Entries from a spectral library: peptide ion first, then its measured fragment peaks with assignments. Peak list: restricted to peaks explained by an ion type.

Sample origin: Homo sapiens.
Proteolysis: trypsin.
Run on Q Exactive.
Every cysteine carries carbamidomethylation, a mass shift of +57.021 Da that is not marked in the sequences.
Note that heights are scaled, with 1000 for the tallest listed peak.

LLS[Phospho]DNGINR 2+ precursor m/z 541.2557
(175.119,120) y1
(199.181,621) a2
(227.176,147) b2
(272.138,71) y2-17
(289.163,104) y2
(402.249,78) y3
(435.725,148) y8-98^2
(459.268,167) y4
(573.312,663) y5
(688.343,131) y6
(757.358,1000) y7-98
(870.448,604) y8-98
Confidence in the match: 0.99